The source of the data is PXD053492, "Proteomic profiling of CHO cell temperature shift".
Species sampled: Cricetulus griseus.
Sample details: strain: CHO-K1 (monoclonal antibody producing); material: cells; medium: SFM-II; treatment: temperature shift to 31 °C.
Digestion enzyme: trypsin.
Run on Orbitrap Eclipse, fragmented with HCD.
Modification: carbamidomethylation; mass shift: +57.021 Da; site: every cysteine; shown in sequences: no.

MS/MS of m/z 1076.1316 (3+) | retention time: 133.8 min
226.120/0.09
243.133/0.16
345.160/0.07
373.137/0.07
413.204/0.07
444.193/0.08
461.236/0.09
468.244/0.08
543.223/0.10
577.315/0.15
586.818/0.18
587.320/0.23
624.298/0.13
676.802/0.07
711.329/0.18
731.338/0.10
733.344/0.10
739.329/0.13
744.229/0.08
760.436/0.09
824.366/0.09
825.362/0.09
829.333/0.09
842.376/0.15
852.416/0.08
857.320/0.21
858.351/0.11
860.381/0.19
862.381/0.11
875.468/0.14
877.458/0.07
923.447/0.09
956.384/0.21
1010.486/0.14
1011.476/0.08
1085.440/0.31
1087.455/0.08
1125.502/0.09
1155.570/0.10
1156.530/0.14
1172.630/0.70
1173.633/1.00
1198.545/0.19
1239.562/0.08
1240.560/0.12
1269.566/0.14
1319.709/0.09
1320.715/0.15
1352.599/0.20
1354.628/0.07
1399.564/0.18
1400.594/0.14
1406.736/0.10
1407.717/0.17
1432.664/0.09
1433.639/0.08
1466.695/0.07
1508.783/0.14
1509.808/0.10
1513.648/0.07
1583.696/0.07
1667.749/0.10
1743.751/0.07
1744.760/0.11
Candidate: CHQ(-17.03)YDGLVELATICALCNDSALDYNEAK, 0.70
Precursor neutral mass: 3225.373 Da
Assigned peaks:
- 345.160: int(ICA)
- 461.236: y(4)
- 543.223: b(9)++
- 624.298: y(5)
- 676.802: b(12)-H2O++
- 733.344: b(13)-H2O++
- 739.329: y(6)
- 744.229: b(6)
- 829.333: a(7)
- 852.416: y(7)
- 857.320: b(7)
- 923.447: y(8)
- 956.384: b(8)
- 1010.486: y(9)
- 1085.440: b(9)
- 1125.502: y(10)
- 1239.562: y(11)
- 1269.566: b(11)
- 1352.599: b(12)-H2O
- 1399.564: y(12)
- 1583.696: y(14)
- 1743.751: y(15)
- 1744.760: y(15) 13C